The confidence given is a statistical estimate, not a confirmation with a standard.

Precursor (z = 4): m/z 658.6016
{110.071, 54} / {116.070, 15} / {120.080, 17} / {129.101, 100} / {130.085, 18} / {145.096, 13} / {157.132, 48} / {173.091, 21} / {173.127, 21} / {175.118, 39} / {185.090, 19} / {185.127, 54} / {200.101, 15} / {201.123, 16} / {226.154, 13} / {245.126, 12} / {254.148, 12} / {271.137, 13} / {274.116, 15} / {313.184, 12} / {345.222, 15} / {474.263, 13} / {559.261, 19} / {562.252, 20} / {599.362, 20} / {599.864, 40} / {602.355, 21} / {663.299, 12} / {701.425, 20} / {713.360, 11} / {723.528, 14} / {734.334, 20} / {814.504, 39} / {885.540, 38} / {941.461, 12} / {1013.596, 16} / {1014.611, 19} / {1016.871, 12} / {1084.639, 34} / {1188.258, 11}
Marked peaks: 173.091 is b3(2+) | 175.118 is y1 | 271.137 is b5-H2O(2+) | 313.184 is LAQ internal | 345.222 is y3 | 474.263 is y4 | 559.261 is b5 | 599.362 is y11(2+) | 599.864 is y11(2+) M+1 | 602.355 is y5 | 701.425 is y6 | 814.504 is y7 | 885.540 is y8 | 1013.596 is y9 | 1084.639 is y10
Proposed peptides:
* KTDDVAGDGTTTATVLAQALVKEGLR at M+1 (prob. 0.90)
Mods: none
Formula: C111H192N32O41
Theoretical neutral mass: 2629.3923 Da
Matched intensity: 39%
Bonds covered: 12 of 25
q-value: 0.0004
From protein: Chaperonin GroEL 2 (groEL2, Q9KXU5)
Location: 79-104
Measured neutral mass: 2630.377 Da (M+1 peak)
Order not shown by the fragments: K1-D3, D4-V5, A6-V15, G24-L25

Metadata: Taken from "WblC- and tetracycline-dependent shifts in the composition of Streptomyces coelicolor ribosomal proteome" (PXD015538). Species sampled: Streptomyces coelicolor A3(2). Sample conditions: strain: A3(2); material: 70S ribosome fraction; genotype: wild type; treatment: untreated. The protease used was trypsin. MS2 spectra: HCD, acquired on Q Exactive.